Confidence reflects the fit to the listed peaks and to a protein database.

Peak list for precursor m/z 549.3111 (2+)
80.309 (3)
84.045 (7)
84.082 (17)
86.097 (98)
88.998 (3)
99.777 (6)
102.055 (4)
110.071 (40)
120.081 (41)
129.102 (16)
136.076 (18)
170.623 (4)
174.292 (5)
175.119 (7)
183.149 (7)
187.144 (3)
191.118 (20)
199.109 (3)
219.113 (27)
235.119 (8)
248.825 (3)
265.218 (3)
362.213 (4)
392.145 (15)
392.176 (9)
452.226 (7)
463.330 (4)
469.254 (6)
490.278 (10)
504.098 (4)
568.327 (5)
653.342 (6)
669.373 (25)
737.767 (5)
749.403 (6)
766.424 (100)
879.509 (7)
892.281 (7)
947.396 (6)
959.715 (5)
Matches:
* FALPTVFFR, 99%
Modified residues: none; Chemical formula: C56H80N12O11; Monoisotopic mass: 1096.6070 Da; Precursor mass error: +0.6 ppm; Matched intensity: 61%; Bond coverage: 6 of 8; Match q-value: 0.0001; Protein: Integral membrane protein (G4LWW4); Protein positions: 67-75; Residues the ladder does not order: F1-A2
What each peak is:
86.097: immonium L/I
120.081: immonium F
175.119: y(1)
191.118: a(2)
199.109: internal-PT
219.113: b(2)
452.226: y(3)-NH3
469.254: y(3)
568.327: y(4)
669.373: y(5)
749.403: y(6)-NH3
766.424: y(6)
879.509: y(7)

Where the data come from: Material from Schistosoma mansoni was analysed. The sample: material: esophageal fragment; time: adult, 45 days after mouse infection. Proteins were cut into peptides with trypsin.